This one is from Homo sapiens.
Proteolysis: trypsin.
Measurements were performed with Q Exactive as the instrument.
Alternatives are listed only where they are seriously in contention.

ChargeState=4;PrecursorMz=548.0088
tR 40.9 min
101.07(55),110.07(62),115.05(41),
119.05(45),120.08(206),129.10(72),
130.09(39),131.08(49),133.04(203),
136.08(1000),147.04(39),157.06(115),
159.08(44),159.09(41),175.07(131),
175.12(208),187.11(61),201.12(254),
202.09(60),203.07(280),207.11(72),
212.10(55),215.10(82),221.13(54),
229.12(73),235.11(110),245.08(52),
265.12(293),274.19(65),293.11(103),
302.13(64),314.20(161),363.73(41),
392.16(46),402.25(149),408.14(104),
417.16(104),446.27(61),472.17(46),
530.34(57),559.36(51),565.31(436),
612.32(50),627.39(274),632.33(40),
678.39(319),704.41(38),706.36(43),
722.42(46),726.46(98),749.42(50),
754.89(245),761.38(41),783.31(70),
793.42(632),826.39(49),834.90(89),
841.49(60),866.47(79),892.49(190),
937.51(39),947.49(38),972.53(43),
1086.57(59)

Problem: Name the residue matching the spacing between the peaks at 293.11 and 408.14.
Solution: The residue mass of aspartate (D) is 115.03, which matches the gap of 115.03.

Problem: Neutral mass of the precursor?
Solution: 2188.006 Da, calculated as (m/z − 1.00728) × 4.

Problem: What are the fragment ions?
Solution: 110.07 = imm(H), 133.04 = imm(C(cam)), 136.08 = imm(Y), 175.12 = y(1), 265.12 = a(2), 293.11 = b(2), 314.20 = y(5)++, 363.73 = y(6)++, 408.14 = b(3), 530.34 = y(4), 612.32 = y(10)++, 627.39 = y(5), 706.36 = y(12)++, 726.46 = y(6), 754.89 = y(13)++, 826.39 = y(14)-NH3++, 834.90 = y(14)++, 841.49 = y(7), 972.53 = y(8), 1086.57 = y(9)

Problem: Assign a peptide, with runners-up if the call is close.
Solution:
1. YEDIC(+57.02)PSTHNMDVPNIKR: 99%

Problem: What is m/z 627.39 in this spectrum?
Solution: m/z 627.39 is y(5): the last 5 residues (PNIKR), charge 1+.

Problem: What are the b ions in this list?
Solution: b2 and b3.